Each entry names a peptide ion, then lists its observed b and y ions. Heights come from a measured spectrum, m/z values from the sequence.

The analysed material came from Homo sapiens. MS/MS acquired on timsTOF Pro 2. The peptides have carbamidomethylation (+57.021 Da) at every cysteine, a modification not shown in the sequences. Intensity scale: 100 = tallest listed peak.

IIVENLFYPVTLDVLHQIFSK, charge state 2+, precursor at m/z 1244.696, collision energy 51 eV
326.24 76 b3
569.33 100 b5
682.41 41 b6
759.41 61 y6
829.48 20 b7
1496.85 63 y13

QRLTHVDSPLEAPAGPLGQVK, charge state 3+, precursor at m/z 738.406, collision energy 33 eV
425.73 26 b7^2
433.76 100 y9^2
469.25 11 b8^2
469.28 60 y10^2
574.31 71 b10^2
638.84 90 b11^2
674.35 46 b12^2
698.42 62 y7
735.43 56 b6
866.51 34 y9
937.55 29 y10
1066.59 15 y11
1276.66 57 b11
1276.73 36 y13
1347.70 13 b12

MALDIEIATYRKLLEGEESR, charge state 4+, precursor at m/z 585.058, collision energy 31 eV
262.15 44 y2
316.17 63 b3
431.20 16 b4
520.24 77 y4
577.26 100 y5
690.37 66 y11^2
706.30 41 y6
776.41 97 y13^2
819.38 40 y7
832.95 15 y14^2
897.47 67 y15^2
954.02 30 y16^2
1011.53 40 y17^2
1060.56 14 y9
1551.81 34 y13

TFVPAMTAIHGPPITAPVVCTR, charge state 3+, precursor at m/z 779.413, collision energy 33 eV
249.12 100 b2
348.19 34 b3
366.20 15 y6^2
401.72 20 y7^2
436.20 30 y3
445.24 31 b4
516.28 25 b5
535.27 10 y4
535.28 12 b10^2
605.83 31 y11^2
634.33 16 y5
634.34 11 y12^2
702.87 24 y13^2
731.39 25 y6
748.37 15 b7
759.42 25 y14^2
802.42 5 y7
803.43 10 b16^2
845.46 33 y16^2
903.47 7 y8
910.98 27 y17^2
946.50 25 y18^2
995.02 81 y19^2
1016.56 5 y9
1044.56 28 y20^2
1113.61 15 y10
1210.66 5 y11
1267.68 5 y12
1404.74 9 y13

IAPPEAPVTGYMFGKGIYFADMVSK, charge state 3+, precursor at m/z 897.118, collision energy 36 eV
333.21 73 y3
464.25 43 y4
508.28 27 b5
579.28 78 y5
579.31 55 b6
629.83 15 y11^2
650.32 51 y6
658.34 71 y12^2
797.39 26 y7
797.39 15 y14^2
960.45 100 y8
1056.02 13 y19^2
1056.04 78 b20^2
1073.53 29 y9
1091.54 62 y20^2
1113.55 26 b21^2
1130.56 94 y10
1156.06 44 y21^2
1204.59 15 y22^2
1253.11 56 y23^2
1258.65 68 y11